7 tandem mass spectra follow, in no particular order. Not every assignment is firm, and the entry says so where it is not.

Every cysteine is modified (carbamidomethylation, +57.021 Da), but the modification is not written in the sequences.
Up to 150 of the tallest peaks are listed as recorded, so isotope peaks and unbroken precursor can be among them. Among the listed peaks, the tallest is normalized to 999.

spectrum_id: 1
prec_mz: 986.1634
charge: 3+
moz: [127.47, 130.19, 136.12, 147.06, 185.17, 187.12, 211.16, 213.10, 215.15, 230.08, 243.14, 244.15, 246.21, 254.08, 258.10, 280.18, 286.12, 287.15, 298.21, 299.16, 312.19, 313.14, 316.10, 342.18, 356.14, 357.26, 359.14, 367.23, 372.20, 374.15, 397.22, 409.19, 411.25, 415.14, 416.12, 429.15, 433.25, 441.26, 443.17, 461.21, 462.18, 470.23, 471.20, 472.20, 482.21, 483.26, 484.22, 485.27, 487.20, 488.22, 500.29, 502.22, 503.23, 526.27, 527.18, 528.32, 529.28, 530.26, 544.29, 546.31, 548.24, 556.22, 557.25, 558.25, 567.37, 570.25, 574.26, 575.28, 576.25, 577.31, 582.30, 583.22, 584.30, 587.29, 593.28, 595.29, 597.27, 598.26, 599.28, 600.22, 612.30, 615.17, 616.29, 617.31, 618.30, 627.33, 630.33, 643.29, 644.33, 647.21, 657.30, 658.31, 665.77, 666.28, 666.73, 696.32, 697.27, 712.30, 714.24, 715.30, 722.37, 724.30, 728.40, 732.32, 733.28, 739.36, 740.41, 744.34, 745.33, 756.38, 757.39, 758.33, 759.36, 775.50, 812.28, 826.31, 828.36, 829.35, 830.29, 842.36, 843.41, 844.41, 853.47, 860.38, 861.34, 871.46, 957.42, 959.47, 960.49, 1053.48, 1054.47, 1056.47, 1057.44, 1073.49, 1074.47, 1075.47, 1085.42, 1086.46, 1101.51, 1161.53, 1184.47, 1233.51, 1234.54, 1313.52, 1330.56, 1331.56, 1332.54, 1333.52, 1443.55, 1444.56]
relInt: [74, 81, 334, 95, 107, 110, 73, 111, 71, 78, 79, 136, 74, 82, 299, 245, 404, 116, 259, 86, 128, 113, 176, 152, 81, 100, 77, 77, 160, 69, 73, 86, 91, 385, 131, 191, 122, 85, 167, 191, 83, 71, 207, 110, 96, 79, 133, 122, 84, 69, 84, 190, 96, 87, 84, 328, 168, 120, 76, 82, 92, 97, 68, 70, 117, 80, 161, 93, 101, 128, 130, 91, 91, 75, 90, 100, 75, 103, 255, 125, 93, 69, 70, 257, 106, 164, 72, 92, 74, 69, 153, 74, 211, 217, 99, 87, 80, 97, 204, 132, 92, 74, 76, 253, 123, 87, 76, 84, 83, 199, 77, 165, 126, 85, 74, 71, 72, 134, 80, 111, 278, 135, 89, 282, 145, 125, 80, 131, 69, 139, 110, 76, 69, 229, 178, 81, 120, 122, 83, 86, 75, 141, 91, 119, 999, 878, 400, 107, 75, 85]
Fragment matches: {"147.06": "y1 +K", "246.21": "y2 +V", "374.15": "y3 +Q", "502.22": "y4 +Q", "617.31": "y5 +D", "732.32": "y6 +D", "860.38": "y7 +Q", "959.47": "y8 +V", "1073.49": "y9 +N", "1233.51": "y10 +C", "1330.56": "y11 +P", "1443.55": "y12 +L", "722.37": "y12++", "1101.51": "y19++", "286.12": "b2 +VW", "415.14": "b3 +E", "528.32": "b4 +L", "627.33": "b5 +V", "756.38": "b6 +E", "1053.48": "b9 +PLS", "484.22": "y4-H2O", "842.36": "y7-H2O", "1056.47": "y9-NH3", "1313.52": "y11-NH3", "397.22": "b3-H2O", "258.10": "a2", "500.29": "a4", "728.40": "a6", "599.28": "y5-H2O or a5", "853.47": "b7 or b15-H2O++", "136.12": "Imm-Y", "416.12": "b3 isotope", "618.30": "y5 isotope", "733.28": "y6 isotope", "861.34": "y7 isotope", "960.49": "y8 isotope", "1054.47": "b9 isotope", "1074.47": "y9 isotope", "1234.54": "y10 isotope", "1331.56": "y11 isotope", "1444.56": "y12 isotope"}
Sequence: VWELVEPLSPSLYLPCNVQDDQQVK - confident

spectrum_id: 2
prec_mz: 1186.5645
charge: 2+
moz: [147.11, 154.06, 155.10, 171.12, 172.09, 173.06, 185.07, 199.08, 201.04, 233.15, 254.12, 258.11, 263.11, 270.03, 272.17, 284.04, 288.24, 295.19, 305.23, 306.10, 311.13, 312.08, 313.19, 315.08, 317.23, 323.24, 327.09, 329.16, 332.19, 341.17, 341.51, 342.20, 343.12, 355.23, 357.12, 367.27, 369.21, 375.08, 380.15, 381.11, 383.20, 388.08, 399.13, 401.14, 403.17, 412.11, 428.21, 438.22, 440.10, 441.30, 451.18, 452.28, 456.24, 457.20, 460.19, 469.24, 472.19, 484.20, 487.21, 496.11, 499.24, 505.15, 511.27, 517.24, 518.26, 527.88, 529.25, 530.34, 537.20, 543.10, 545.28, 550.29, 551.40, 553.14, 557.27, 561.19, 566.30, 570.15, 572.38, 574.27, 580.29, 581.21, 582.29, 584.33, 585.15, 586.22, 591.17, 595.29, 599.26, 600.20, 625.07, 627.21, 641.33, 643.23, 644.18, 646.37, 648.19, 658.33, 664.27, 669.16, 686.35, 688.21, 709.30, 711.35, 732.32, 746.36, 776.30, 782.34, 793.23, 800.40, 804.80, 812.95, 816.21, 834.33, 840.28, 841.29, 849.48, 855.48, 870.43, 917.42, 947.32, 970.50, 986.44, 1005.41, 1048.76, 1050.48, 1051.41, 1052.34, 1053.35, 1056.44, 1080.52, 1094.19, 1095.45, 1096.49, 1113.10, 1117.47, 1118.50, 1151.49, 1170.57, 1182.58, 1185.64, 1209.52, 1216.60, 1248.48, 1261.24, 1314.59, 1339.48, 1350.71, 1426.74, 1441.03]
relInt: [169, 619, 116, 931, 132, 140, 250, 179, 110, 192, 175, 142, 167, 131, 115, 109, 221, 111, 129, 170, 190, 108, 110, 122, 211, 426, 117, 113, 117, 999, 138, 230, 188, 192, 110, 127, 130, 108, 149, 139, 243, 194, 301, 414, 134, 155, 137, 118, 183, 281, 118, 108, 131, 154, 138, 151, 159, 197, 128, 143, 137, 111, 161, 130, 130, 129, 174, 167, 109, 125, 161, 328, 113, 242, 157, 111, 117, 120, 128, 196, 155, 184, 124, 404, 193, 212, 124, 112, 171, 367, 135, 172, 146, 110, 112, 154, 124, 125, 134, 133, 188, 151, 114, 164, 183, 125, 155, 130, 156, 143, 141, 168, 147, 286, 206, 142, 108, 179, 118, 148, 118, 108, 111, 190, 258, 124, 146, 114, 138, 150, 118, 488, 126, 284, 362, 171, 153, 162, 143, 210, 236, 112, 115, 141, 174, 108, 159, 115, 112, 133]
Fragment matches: {"147.11": "y1 +K", "317.23": "y3 +AV", "388.08": "y4 +A", "834.33": "y8", "1050.48": "y10 +DT", "732.32": "b7", "947.32": "b10 +GAS", "643.23": "b6-H2O", "233.15": "a2"}
Sequence: IFPSSEAGASLMMDTADM(+15.99)LAAVK - possible; alternatively IFPSSEAGASLM(+15.99)MDTADMLAAVK - unlikely; alternatively IFPSSEAGASLMM(+15.99)DTADMLAAVK - unlikely
The site of the modification is ambiguous.

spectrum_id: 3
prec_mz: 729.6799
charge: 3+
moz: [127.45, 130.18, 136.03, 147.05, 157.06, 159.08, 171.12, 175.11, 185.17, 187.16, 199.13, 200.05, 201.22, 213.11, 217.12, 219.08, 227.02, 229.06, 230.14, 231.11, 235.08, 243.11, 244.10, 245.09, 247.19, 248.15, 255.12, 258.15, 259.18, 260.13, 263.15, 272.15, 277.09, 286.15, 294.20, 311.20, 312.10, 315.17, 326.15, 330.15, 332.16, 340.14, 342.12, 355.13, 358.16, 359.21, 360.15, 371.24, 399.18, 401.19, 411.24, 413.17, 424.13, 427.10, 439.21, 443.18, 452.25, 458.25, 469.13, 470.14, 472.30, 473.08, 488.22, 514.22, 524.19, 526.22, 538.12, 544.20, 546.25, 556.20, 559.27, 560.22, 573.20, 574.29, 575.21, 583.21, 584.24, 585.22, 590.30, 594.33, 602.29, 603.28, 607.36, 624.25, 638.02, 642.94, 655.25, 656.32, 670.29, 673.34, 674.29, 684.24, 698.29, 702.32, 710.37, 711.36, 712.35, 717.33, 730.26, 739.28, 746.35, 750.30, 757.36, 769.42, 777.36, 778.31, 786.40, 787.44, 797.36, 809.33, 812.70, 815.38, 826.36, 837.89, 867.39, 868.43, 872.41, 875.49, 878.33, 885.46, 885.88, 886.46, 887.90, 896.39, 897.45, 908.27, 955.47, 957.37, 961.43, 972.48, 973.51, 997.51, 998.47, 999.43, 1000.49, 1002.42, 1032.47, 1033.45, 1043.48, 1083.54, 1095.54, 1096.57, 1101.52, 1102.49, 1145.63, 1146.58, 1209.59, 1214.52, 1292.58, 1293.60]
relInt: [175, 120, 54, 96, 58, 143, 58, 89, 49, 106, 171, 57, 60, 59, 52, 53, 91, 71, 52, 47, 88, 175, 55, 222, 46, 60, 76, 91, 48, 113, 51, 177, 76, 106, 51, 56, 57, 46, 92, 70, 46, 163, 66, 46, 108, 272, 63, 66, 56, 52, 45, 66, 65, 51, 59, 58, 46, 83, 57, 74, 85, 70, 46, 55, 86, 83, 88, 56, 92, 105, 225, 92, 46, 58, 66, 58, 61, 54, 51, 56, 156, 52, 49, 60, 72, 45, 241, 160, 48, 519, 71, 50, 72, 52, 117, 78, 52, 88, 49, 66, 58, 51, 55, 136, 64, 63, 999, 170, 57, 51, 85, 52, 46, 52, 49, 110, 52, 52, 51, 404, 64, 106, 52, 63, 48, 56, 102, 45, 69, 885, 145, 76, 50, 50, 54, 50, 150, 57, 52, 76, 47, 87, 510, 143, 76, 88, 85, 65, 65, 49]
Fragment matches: {"147.05": "y1 +K", "260.13": "y2 +L", "710.37": "y6", "961.43": "y8 +NH", "1032.47": "y9 +A", "1145.63": "y10 +L", "1292.58": "y11 +F", "286.15": "b2 +VW", "243.11": "y2-NH3", "458.25": "y4-H2O", "955.47": "b16-H2O++", "258.15": "a2", "159.08": "Imm-W", "1033.45": "y9 isotope", "1293.60": "y11 isotope"}
Sequence: VWSM(+15.99)VM(+15.99)EFLANHSFSELK - probable

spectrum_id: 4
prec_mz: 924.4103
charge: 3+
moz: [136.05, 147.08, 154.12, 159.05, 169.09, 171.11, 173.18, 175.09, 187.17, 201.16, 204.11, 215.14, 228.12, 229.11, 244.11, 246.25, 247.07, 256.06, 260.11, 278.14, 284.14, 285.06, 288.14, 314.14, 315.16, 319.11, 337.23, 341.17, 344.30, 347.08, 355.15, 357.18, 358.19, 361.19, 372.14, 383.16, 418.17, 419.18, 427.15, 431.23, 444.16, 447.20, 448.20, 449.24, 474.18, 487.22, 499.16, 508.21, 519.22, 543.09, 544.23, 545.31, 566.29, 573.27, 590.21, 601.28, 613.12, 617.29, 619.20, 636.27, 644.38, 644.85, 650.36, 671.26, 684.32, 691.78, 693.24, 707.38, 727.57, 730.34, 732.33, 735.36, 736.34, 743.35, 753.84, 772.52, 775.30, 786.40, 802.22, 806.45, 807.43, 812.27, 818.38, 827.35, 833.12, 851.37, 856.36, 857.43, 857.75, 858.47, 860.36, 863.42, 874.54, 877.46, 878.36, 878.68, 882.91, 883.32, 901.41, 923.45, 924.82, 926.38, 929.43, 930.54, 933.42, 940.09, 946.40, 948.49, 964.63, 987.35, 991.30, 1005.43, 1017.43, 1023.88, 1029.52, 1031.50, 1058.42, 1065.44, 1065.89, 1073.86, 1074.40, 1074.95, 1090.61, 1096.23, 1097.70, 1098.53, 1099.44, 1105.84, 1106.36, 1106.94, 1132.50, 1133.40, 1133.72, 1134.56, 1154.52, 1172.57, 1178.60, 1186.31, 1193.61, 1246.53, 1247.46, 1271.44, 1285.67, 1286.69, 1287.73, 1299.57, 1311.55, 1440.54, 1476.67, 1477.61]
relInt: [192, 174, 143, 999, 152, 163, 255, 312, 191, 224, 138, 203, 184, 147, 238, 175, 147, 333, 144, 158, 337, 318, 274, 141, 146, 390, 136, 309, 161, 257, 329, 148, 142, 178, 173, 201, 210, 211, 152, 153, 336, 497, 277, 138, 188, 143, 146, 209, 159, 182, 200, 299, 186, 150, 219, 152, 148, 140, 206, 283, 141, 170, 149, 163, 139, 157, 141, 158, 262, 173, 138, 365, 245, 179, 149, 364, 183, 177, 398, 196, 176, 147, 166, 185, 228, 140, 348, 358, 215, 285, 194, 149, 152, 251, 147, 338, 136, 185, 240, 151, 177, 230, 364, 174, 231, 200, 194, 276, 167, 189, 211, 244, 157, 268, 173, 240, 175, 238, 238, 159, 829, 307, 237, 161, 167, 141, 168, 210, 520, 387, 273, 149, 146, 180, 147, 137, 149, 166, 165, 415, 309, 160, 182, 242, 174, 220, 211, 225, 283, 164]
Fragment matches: {"175.09": "y1 +R", "361.19": "y3 +AD", "508.21": "y4 +F", "636.27": "y5 +Q", "735.36": "y6 +V", "806.45": "y7 +A", "877.46": "y8 +A", "948.49": "y9 +A", "882.91": "y16++", "964.63": "y17++ +Y", "1106.36": "y19++ +PW", "1186.31": "y20++ +C", "215.14": "b2 +IT", "1132.50": "b19++", "383.16": "b3-H2O", "187.17": "a2", "136.05": "Imm-Y", "159.05": "Imm-W", "878.36": "y8 isotope"}
Sequence: ITWCPWYMEGHNTM(+15.99)AAAVQFADR - likely; alternatively ITWCPWYM(+15.99)EGHNTMAAAVQFADR - unlikely
The site of the modification is ambiguous.

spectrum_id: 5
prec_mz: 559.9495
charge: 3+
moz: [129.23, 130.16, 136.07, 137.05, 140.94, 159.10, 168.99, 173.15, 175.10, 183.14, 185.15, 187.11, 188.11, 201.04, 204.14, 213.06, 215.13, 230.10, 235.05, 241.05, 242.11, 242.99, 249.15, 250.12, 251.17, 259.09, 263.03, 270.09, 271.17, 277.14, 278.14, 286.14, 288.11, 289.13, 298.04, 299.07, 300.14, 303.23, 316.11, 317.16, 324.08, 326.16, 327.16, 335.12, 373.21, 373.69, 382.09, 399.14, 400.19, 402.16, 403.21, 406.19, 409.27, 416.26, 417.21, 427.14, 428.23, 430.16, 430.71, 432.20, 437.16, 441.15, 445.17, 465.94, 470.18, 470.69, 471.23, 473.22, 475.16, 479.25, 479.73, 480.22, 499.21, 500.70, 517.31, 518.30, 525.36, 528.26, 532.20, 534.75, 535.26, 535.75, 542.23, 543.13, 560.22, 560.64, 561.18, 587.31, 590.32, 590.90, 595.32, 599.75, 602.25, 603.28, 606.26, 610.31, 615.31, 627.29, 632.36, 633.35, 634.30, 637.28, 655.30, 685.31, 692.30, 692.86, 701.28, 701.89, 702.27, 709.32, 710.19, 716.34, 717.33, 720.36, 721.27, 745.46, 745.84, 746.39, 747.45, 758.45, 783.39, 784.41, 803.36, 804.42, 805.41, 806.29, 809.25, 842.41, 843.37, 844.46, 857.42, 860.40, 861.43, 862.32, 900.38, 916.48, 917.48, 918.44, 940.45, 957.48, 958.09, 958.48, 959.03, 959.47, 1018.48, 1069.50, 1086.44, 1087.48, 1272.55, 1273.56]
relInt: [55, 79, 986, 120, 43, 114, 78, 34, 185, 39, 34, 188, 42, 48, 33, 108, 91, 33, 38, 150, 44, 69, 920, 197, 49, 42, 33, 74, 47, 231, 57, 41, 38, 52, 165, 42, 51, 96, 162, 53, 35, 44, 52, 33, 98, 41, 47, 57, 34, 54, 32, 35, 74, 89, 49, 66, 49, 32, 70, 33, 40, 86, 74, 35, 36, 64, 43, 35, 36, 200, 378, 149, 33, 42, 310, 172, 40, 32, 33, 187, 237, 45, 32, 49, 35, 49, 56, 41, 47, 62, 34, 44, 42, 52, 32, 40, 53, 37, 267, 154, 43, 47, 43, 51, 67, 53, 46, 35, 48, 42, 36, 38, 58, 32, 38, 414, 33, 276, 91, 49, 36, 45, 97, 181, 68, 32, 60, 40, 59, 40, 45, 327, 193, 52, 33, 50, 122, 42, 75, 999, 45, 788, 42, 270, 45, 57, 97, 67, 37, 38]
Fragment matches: {"175.10": "y1 +R", "303.23": "y2 +K", "416.26": "y3 +L", "517.31": "y4 +T", "632.36": "y5 +D", "745.46": "y6 +L", "373.21": "y6++", "860.40": "y7 +D", "957.48": "y8 +P", "479.73": "y8++", "1086.44": "y9 +E", "1272.55": "y11 +GE", "277.14": "b2 +YL", "406.19": "b3 +E", "721.27": "b6 +GEE", "534.75": "y9-H2O++", "445.17": "b4-H2O", "249.15": "a2", "136.07": "Imm-Y", "861.43": "y7 isotope", "1087.48": "y9 isotope"}
Sequence: YLEGEEPDLDTLKR - confident

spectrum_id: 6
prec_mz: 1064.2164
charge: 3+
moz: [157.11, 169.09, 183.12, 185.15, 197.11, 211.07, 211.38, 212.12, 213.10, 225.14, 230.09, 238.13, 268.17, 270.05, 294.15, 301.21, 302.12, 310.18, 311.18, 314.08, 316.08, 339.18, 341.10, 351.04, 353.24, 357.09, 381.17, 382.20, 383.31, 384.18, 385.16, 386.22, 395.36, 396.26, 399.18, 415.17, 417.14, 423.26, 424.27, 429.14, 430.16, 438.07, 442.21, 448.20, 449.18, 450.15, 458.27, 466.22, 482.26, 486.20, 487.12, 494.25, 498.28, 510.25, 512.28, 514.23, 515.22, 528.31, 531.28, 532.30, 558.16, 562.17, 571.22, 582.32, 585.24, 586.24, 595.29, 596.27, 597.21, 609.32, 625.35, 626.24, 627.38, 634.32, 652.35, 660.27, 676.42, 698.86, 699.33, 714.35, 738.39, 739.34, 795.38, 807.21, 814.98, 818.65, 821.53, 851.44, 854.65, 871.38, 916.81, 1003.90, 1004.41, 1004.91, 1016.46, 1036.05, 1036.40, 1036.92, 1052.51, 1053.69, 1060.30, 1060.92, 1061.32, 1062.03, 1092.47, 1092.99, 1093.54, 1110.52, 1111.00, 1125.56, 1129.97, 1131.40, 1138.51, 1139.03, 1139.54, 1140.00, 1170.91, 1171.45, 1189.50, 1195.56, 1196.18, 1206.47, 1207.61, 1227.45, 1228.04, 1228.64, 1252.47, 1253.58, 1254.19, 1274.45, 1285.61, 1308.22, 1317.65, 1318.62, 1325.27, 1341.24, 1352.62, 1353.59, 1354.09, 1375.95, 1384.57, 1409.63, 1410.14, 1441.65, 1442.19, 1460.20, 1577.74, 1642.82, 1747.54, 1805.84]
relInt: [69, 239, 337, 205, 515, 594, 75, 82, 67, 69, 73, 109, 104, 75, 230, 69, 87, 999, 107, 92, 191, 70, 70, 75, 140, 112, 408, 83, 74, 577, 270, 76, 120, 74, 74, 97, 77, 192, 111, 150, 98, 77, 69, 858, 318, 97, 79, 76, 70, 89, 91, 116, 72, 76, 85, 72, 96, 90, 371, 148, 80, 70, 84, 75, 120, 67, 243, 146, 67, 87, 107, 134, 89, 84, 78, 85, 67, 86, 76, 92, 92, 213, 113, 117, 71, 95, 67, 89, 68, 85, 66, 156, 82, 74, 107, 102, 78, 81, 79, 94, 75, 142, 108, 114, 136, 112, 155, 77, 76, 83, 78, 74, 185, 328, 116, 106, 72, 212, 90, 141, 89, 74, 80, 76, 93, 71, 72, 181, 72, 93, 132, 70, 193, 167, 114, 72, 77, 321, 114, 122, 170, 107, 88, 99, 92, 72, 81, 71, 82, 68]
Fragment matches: {"294.15": "y2 +M(+15.99)K", "351.04": "y3 +G", "448.20": "y4 +P", "595.29": "y5 +F", "871.38": "y7 +FE", "1036.05": "y17++", "1092.47": "y18++ +I", "818.65": "y21+++ +LGV", "1384.57": "y24++ +AED", "1441.65": "y25++ +I", "211.07": "b2 +LP", "310.18": "b3 +V", "423.26": "b4 +I", "494.25": "b5 +A", "738.39": "b7 +ED", "851.44": "b8 +L", "1252.47": "y10-H2O", "1253.58": "y10-NH3", "183.12": "a2", "449.18": "y4 isotope"}
Sequence: LPVIAEDLGVITTEVEQLRDQFEFPGM(+15.99)K - probable

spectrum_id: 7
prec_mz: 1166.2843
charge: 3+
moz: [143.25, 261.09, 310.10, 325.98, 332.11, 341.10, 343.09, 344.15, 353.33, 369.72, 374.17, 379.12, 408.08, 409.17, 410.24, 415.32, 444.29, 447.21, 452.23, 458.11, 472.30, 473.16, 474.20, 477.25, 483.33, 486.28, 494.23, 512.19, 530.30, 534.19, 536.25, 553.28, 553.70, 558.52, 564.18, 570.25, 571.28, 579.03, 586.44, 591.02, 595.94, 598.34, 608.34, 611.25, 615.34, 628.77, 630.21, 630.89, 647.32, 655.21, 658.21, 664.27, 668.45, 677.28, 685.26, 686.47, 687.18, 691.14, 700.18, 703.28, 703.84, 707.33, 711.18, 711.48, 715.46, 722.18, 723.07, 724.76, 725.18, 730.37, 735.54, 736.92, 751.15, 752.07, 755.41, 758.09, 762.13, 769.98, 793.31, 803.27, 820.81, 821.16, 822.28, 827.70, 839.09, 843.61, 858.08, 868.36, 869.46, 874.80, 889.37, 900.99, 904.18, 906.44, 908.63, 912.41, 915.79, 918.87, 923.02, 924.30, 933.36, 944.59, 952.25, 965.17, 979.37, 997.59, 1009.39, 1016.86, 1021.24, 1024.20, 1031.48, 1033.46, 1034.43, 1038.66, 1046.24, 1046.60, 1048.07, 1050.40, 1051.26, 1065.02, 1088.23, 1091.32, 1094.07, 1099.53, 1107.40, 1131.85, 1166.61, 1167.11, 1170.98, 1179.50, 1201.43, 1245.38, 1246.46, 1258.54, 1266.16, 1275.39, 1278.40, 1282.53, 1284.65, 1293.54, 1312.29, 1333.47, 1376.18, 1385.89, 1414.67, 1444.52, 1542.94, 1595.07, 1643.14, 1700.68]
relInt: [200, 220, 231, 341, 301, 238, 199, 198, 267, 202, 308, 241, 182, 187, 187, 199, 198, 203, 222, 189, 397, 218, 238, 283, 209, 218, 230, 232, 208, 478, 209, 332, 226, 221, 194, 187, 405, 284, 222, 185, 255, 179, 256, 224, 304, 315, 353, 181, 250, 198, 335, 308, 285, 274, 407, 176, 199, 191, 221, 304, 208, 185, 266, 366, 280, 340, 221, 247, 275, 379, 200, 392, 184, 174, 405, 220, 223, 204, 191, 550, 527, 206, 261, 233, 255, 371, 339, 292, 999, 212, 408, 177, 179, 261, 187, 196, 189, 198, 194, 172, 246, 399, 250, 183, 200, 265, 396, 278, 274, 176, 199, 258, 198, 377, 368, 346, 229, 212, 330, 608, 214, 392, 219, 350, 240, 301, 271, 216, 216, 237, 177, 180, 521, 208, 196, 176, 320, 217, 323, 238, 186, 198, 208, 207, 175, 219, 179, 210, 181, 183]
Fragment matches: {"444.29": "y4", "944.59": "y10", "1542.94": "y16", "820.81": "y17++ +P", "869.46": "y18++ +P", "918.87": "y19++ +V", "1170.98": "y23++", "472.30": "b4", "755.41": "b7 +IVA"}
Sequence: DDIQIVATTLSMDEEVPPDVLAVTGSSVAVLLAK - possible

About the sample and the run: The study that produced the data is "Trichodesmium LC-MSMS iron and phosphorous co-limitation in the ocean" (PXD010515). Sample source (organism): Trichodesmium erythraeum IMS101. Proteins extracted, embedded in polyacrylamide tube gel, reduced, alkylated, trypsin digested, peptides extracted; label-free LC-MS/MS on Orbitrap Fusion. Conditions of this sample: strain: IMS101. The proteins underwent trypsin digestion. What were the spectra measured on? Orbitrap Fusion. Expect fragment mass errors of up to 0.5 m/z.